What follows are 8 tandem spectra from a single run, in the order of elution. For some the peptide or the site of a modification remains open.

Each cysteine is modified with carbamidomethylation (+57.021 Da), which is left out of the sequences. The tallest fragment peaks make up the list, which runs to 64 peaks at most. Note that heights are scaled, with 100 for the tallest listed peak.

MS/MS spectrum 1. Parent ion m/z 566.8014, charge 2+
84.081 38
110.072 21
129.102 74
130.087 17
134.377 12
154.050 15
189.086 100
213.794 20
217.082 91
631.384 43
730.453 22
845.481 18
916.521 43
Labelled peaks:
631.38 → y5
730.45 → y6
845.48 → y7
916.52 → y8
217.08 → b2
129.10 → y1-H2O
130.09 → y1-NH3
189.09 → a2
84.08 → immonium K-NH3
Proposed sequence: SEADVARKEK (0.90)
PTMs: none | Error: -0.1 ppm

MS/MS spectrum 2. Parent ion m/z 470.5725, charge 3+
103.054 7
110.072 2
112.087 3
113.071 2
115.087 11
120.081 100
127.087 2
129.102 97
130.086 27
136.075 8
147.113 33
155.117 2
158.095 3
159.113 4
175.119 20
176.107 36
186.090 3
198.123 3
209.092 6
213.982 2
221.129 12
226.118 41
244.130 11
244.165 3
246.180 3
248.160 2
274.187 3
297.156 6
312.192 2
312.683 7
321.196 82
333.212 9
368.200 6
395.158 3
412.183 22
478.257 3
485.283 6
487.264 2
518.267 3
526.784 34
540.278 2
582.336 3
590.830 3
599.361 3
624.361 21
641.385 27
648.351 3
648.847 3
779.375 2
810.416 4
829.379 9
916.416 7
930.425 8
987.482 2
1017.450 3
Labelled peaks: none made
Proposed sequence: not identified

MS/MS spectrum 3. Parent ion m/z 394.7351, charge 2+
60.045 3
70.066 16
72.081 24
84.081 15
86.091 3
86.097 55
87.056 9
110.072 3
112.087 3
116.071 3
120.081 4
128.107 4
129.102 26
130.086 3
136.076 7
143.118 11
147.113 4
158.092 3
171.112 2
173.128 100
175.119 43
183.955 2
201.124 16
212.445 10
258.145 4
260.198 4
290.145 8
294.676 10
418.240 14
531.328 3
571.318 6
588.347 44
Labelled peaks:
175.12 → y1
418.24 → y3
531.33 → y4
588.35 → y5
294.68 → y5^2
201.12 → b2
258.15 → b3
158.09 → y1-NH3
571.32 → y5-NH3
173.13 → a2
143.12 → GI-CO internal
171.11 → GI internal
60.05 → immonium S
84.08 → immonium K-NH3
86.10 → immonium L/I
112.09 → immonium R-NH3
Proposed sequence: ISGIDKR (0.15); else ISGLDKR (0.15)
The sequence fits with Ile and with Leu.

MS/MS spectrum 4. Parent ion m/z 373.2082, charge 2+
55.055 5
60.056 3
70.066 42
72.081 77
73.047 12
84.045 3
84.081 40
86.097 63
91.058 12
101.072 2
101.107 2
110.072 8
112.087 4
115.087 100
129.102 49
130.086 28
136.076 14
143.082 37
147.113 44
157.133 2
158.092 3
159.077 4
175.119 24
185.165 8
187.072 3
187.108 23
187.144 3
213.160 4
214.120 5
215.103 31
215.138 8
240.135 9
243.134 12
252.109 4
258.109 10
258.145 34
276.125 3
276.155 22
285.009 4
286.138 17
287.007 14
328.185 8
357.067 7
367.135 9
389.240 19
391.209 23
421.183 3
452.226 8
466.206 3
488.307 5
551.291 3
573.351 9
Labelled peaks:
147.11 → y1
276.16 → y2
389.24 → y3
488.31 → y4
143.08 → b2
258.11 → b3
129.10 → y1-H2O
130.09 → y1-NH3
258.15 → y2-H2O
115.09 → a2
159.08 → AD-CO internal
185.17 → VL-CO internal
187.07 → AD internal
187.11 → DV-CO internal
213.16 → VL internal
215.10 → DV internal
215.14 → LE-CO internal
243.13 → LE internal
286.14 → ADV internal
328.19 → DVL internal
72.08 → immonium V
84.05 → immonium E-H2O
84.08 → immonium K-NH3
86.10 → immonium L/I
101.11 → immonium K
Proposed sequence: AADVLEK (0.70)

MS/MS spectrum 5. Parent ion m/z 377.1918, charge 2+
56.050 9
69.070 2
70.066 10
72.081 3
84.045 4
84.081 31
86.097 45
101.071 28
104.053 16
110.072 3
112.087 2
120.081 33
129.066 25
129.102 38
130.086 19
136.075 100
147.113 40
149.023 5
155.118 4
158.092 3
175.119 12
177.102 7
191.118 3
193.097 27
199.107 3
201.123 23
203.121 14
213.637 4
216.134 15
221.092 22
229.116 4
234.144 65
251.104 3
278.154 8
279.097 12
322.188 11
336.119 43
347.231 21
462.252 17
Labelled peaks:
147.11 → y1
234.14 → y2
347.23 → y3
462.25 → y4
129.07 → b2
129.10 → y1-H2O
130.09 → y1-NH3
216.13 → y2-H2O
101.07 → a2
193.10 → GY-CO internal
201.12 → IS internal
221.09 → GY internal
229.12 → DI internal
251.10 → YD-CO internal
279.10 → YD internal
336.12 → GYD internal
84.08 → immonium K-NH3
86.10 → immonium L/I
136.08 → immonium Y
Proposed sequence: AGYDISK (0.85)
PTMs: none | Error: -1.9 ppm

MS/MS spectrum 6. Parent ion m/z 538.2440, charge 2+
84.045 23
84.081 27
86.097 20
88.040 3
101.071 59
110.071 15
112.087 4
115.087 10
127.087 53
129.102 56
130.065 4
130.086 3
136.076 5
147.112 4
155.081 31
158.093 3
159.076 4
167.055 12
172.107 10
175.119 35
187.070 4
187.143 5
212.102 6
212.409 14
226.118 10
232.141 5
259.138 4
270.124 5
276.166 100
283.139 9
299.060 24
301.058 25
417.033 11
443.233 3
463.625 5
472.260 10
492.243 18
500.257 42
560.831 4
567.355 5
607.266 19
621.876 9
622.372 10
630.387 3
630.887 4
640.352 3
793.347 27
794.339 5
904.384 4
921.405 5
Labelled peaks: none made
Proposed sequence: no peptide assigned

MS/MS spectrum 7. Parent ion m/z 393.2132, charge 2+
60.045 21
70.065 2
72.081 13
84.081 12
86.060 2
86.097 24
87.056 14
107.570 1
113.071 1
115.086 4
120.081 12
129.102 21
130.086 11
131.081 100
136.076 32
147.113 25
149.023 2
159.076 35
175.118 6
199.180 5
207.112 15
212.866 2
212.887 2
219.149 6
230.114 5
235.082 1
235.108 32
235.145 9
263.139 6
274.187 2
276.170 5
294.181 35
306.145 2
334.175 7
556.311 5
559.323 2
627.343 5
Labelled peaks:
147.11 → y1
294.18 → y2
556.31 → y4
627.34 → y5
159.08 → b2
230.11 → b3
129.10 → y1-H2O
130.09 → y1-NH3
276.17 → y2-H2O
60.05 → a1
131.08 → a2
207.11 → AY-CO internal
235.11 → AY internal
235.15 → YV-CO internal
263.14 → YV internal
306.15 → AAY internal
334.18 → AYV internal
72.08 → immonium V
84.08 → immonium K-NH3
120.08 → immonium F
136.08 → immonium Y
Proposed sequence: SAAYVFK (0.50)

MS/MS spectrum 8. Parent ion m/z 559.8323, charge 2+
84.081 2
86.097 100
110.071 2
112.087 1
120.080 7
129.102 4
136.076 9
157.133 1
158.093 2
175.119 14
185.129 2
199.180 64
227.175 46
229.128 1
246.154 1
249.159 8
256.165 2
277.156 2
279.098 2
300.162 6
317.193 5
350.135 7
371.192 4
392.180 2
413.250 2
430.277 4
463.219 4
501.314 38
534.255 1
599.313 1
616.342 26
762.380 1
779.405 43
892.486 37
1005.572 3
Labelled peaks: none made
Proposed sequence: unidentified

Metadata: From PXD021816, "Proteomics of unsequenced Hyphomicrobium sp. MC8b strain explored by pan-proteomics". The analysed material came from Hyphomicrobium sp. MC8b. Experimental condition: strain: MC8b; material: cells; medium: mineral minimal medium; time: exponential phase; genome: PRJEB40967. The protease here was trypsin. Data were collected on Q Exactive HF.